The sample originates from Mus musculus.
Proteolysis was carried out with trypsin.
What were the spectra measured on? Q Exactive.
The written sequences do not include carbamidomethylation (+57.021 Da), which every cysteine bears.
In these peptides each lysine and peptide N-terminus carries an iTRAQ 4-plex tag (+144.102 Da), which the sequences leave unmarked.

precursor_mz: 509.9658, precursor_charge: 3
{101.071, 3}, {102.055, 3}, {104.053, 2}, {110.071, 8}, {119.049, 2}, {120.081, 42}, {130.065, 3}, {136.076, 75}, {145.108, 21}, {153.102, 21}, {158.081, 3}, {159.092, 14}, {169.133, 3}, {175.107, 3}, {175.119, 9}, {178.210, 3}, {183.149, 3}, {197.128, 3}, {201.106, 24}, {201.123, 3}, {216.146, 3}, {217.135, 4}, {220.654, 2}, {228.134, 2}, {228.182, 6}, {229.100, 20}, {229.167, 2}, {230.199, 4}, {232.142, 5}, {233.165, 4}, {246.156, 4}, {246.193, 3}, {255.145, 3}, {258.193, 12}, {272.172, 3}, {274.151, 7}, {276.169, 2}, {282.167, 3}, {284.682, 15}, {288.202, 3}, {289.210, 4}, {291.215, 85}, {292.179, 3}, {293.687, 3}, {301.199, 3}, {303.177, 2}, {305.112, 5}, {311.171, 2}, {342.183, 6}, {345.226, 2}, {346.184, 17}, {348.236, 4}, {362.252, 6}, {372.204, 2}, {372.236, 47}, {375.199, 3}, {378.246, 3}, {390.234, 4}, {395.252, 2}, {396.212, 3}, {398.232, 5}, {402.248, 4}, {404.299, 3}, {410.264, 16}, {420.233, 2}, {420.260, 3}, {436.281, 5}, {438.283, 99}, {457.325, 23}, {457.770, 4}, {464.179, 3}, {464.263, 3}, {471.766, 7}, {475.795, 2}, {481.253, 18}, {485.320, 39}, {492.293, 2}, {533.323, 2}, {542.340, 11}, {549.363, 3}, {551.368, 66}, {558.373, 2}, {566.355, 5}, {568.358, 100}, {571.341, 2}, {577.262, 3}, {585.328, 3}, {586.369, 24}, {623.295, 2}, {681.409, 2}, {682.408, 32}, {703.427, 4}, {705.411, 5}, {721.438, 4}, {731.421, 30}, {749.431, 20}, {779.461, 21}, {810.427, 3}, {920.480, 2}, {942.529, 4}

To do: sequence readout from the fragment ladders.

Precursor neutral mass is 1526.876 Da (m/z 509.9658, charge state 3+).

Take water plus a proton (19.018) as the start and read the y series from the C-terminus:
y1 291.215: +272.197 = K(+144.10)
y2 438.283: +147.068 = F
y3 551.368: +113.085 = L/I
y4 682.408: +131.040 = M
y5 779.461: +97.053 = P
y6 942.529: +163.068 = Y
Spacing between the final y ion and MH+: 585.35 = a gap that this step does not resolve

The b series is read from the N-terminus and starts from a proton (1.007):
b1 258.193: +257.186 = L/I with the terminal +144.10
b2 372.236: +114.043 = N
b3 485.320: +113.084 = L/I
b4 586.369: +101.049 = T
b5 749.431: +163.062 = Y

LNITYPMLFK matches; calculated mass 1526.877 Da. The steps do not tell L from I, so the letters chosen there are not shown by the ladders.

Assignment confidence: high, 99%
Fragment annotation: 291.215: y1 | 438.283: y2 | 551.368: y3 | 682.408: y4 | 779.461: y5 | 390.234: y5++ | 942.529: y6 | 471.766: y6++ | 258.193: b1 | 372.236: b2 | 485.320: b3 | 586.369: b4 | 749.431: b5 | 568.358: b4-H2O | 731.421: b5-H2O | 230.199: a1 | 457.325: a3 | 558.373: a4 | 721.438: a5 | 201.106: internal PM-CO | 228.134: internal NI | 229.100: internal PM | 342.183: internal PML | 104.053: M immonium | 120.081: F immonium | 136.076: Y immonium | 145.108: cleaved tag